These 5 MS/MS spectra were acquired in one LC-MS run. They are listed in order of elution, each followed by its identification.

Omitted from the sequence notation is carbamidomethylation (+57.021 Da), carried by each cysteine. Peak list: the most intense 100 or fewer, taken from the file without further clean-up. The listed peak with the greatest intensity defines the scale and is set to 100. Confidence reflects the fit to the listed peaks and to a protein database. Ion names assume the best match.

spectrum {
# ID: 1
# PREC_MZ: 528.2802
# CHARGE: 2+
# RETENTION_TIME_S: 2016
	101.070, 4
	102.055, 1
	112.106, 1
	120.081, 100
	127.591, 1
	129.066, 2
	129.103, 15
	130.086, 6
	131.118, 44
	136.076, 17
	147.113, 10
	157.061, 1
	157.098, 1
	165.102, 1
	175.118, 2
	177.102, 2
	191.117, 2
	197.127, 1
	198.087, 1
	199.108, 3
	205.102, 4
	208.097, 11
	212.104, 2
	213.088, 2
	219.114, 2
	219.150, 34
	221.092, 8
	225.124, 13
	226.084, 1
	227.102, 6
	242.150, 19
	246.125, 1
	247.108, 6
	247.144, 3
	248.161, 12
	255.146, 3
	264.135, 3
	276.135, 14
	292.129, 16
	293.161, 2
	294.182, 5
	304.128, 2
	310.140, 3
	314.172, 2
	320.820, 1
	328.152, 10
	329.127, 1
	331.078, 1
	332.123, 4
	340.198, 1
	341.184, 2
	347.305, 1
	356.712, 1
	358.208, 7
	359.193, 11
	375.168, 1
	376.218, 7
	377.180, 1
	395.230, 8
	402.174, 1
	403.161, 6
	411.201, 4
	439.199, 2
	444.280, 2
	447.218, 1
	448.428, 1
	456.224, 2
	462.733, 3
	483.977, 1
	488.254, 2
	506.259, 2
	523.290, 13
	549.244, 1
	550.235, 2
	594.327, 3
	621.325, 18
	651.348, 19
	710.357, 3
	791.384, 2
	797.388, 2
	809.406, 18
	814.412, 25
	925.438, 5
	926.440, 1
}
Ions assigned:
ion	m/z
immonium Q	101.070
immonium F	120.081
internal GA	129.066
y1-18	129.103
y1-17	130.086
immonium Y	136.076
y1	147.113
internal AF-28	191.117
internal AF	219.114
internal YG	221.092
b2-17	225.124
b2	242.150
y2	248.161
internal QY-28	264.135
internal FQ	276.135
internal QY	292.129
y3-18	358.208
y3-17	359.193
y3	376.218
internal FQT	377.180
internal YGAF	439.199
y8-18(2+)	462.733
y4-17	506.259
y4	523.290
y5	594.327
y6	651.348
y7-17	797.388
y7	814.412
y8-17	925.438
y8-17 13C	926.440
Likeliest peptide: LQYGAFQTK, 99%
Order taken from the database: L1-Q2

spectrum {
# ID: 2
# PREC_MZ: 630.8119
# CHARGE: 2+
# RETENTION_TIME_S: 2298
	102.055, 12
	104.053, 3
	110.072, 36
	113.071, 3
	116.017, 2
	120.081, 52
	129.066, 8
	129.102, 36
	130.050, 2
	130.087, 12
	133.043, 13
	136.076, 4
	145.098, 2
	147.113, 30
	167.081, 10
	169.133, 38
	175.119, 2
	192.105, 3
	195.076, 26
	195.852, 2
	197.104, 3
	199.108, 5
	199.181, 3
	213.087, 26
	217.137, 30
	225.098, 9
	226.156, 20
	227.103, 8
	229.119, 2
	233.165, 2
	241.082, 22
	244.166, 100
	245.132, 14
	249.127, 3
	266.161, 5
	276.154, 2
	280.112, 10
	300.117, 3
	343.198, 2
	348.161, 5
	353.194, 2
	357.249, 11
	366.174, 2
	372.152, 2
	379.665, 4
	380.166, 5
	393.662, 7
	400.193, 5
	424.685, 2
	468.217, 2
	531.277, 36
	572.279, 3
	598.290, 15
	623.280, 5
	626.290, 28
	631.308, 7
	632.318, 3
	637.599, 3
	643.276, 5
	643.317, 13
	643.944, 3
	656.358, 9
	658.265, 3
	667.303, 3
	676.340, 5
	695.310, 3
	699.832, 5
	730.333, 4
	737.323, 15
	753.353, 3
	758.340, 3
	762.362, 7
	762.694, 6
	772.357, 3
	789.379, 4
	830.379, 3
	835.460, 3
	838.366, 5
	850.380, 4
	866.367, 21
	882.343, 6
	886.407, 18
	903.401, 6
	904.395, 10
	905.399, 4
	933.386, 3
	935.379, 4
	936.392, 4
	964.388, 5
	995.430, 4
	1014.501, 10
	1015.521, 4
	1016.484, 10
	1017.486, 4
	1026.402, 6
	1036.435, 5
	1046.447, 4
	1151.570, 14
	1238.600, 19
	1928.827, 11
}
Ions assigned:
ion	m/z
immonium E	102.055
immonium M	104.053
y1-18	129.102
y1-17	130.087
y1	147.113
a2	217.137
b2	245.132
y2	276.154
y5	531.277
b7	730.333
y9	903.401
y10	1016.484
y10 13C	1017.486
Likeliest peptide: LMLDAADPASEK, 90%
Order taken from the database: L1-M2, D4-D7, P8-S10

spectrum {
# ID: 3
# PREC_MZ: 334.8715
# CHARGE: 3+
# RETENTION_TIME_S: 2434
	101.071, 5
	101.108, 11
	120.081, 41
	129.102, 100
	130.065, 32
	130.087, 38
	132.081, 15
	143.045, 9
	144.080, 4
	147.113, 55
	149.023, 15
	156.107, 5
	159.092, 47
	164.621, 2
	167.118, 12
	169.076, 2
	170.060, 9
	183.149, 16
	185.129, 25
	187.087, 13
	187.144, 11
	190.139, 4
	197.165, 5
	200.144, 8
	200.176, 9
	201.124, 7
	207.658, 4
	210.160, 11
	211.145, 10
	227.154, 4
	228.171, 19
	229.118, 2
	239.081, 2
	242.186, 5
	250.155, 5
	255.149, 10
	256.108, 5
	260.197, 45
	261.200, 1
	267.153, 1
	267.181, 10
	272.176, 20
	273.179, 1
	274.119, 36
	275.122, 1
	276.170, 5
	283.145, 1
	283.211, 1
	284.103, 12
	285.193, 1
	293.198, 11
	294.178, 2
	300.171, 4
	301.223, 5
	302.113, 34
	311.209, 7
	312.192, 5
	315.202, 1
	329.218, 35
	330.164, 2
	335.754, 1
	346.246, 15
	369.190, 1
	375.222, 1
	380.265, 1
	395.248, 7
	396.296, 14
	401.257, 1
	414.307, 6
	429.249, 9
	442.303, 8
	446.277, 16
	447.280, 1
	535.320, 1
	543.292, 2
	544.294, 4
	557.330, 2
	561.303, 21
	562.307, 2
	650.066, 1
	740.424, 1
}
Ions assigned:
ion	m/z
a1	101.108
y1-18	129.102
y1-17	130.087
y1	147.113
b3-18(2+)	156.107
immonium W	159.092
a2	200.176
b2-18	210.160
b2-17	211.145
b2	228.171
y2-18	242.186
y2	260.197
y2 13C	261.200
a3	301.223
b3-18	311.209
b3-17	312.192
b3	329.218
internal TID	330.164
a4	414.307
y3-17	429.249
b4	442.303
y3	446.277
y3 13C	447.280
y4-18	543.292
b5	557.330
y4	561.303
y4 13C	562.307
Likeliest peptide: KVTIDWLK, 99%
Order taken from the database: K1-V2

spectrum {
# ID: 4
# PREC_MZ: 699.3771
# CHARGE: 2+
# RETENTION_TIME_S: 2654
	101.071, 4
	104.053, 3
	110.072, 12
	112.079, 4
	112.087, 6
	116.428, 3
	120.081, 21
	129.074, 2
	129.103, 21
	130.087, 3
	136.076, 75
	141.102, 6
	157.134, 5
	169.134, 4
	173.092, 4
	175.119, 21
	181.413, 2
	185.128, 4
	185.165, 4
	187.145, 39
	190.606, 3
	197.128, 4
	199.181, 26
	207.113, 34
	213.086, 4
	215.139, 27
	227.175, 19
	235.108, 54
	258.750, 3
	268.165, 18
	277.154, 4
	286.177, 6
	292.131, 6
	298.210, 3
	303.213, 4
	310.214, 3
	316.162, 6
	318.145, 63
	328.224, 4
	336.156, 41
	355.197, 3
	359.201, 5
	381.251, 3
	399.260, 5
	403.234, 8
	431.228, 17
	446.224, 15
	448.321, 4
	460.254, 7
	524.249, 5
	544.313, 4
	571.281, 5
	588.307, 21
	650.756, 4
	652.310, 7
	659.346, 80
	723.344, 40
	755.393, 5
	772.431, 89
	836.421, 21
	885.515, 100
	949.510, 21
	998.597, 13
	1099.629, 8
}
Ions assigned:
ion	m/z
immonium Q	101.071
immonium M	104.053
immonium R-17	112.087
immonium Y	136.076
y1	175.119
a2	207.113
b2	235.108
internal ATI-18	268.165
internal ATI	286.177
internal LLA	298.210
internal TIL-18	310.214
b3-18	318.145
internal TIL	328.224
b3	336.156
y3-64	359.201
internal ATIL	399.260
b4-18	431.228
y4-64	460.254
y4	524.249
b5-18	544.313
y5-64	588.307
y5	652.310
y6-64	659.346
y6	723.344
y7-64	772.431
y7	836.421
y8-64	885.515
y8	949.510
y9-64	998.597
Likeliest peptide: YATILLAQTTM[Oxidation]R, 99%
Order taken from the database: Y1-A2, T9-M11

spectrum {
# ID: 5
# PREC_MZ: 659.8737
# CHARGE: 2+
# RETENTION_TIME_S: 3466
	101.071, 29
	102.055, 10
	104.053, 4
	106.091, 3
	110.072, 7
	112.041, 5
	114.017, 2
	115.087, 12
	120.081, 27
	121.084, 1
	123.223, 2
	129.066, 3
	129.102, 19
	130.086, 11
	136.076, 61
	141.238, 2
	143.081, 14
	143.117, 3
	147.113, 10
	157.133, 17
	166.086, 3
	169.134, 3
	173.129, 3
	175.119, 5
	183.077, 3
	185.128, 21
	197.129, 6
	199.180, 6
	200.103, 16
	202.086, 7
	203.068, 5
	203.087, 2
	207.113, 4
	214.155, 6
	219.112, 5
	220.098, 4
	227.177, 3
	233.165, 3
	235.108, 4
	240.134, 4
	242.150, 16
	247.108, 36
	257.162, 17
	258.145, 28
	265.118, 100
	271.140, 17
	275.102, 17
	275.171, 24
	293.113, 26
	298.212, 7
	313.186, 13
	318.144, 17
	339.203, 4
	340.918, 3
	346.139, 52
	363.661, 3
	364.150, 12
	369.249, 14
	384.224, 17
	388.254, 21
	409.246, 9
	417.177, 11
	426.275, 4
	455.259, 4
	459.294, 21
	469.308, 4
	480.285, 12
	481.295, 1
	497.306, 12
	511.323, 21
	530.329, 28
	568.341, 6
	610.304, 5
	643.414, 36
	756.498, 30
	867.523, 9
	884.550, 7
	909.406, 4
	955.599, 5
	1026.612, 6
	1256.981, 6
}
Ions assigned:
ion	m/z
immonium Q	101.071
a1	102.055
internal AA-28	115.087
y1-18	129.102
y1-17	130.086
immonium Y	136.076
internal AA	143.081
y1	147.113
internal LA-28	157.133
internal LA	185.128
internal IL-28	199.180
internal AQ	200.103
internal YA-28	207.113
internal QI-28	214.155
internal IL	227.177
internal YA	235.108
internal QI	242.150
y2-18	257.162
y2-17	258.145
a2	265.118
internal AAQ	271.140
b2-18	275.102
y2	275.171
b2	293.113
internal ILA	298.212
internal AQI	313.186
b3-18	346.139
b3	364.150
internal ILAA	369.249
internal AAQI	384.224
y3	388.254
b4-18	417.177
y4	459.294
y5	530.329
y6	643.414
y7	756.498
y8-17	867.523
y8	884.550
y9	955.599
Likeliest peptide: EYAAQILAALQK, 99%
Order taken from the database: E1-Y2

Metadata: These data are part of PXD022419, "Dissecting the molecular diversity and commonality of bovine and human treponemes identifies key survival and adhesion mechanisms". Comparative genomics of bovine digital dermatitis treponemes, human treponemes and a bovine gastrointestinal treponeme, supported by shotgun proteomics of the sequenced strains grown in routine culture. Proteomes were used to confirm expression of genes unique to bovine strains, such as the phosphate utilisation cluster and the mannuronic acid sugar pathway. Experimental condition: organism: Treponema pedis; material: cell pellet. Enzyme: trypsin. Note that the instrument was Q Exactive.